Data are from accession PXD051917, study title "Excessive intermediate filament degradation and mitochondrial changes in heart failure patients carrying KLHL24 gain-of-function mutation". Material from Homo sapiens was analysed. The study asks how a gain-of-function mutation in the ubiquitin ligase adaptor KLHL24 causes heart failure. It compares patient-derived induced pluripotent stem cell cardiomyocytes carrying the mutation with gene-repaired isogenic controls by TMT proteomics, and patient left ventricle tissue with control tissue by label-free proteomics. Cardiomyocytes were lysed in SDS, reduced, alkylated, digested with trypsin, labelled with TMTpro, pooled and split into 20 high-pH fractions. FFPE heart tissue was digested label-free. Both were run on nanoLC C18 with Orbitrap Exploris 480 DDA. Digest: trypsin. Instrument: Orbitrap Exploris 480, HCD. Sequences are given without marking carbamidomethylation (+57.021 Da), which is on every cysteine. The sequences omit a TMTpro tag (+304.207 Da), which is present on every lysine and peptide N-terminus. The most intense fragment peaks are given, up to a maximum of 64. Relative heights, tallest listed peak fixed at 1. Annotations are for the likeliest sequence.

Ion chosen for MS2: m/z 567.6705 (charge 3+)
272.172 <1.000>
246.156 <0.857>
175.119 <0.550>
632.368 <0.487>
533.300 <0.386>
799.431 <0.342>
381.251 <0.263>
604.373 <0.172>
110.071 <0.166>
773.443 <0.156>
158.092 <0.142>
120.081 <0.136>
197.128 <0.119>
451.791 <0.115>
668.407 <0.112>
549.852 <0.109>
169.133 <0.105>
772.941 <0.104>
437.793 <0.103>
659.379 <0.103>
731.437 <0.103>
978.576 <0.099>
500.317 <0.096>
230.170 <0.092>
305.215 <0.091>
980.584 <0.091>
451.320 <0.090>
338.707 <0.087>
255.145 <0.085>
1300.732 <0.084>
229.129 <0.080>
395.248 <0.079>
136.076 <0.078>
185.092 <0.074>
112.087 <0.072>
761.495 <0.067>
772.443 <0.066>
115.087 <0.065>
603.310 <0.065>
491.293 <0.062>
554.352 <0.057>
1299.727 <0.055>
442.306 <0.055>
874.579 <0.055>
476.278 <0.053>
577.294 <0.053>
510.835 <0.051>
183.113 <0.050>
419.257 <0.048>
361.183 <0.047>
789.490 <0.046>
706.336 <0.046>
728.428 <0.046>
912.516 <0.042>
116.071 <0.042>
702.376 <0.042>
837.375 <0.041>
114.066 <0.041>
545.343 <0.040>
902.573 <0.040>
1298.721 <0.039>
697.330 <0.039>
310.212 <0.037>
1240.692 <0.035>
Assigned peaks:
y(2)	246.156
y(1)	175.119
y(7)	799.431
y(1)-NH3	158.092
b(5)²⁺	451.791
b(7)²⁺	549.852
b(3)-NH3	659.379
b(6)²⁺	500.317
cleaved tag	305.215
b(3)²⁺	338.707
y(2)-NH3	229.129
b(4)²⁺	395.248
immonium R-NH3	112.087
a(4)	761.495
y(5)	603.310
a(5)	874.579
y(3)	361.183
b(4)	789.490
b(10)²⁺	728.428
y(8)	912.516
y(6)	702.376
b(5)	902.573
int(IPV)	310.212
y(11)	1240.692
Candidate: RTNIIPVIEDAR
Conf.: 0.65
Other candidates: RTNIIPVLEDAR, probability 0.35
Measured neutral mass: 1699.990 Da
Another precursor seems to contribute: NGGVVTTAFYDPR (3+), giving y(2) 272.172, b(2) 476.278, b(3) 533.300, b(4) 632.368, y(5) 697.330, b(5) 731.437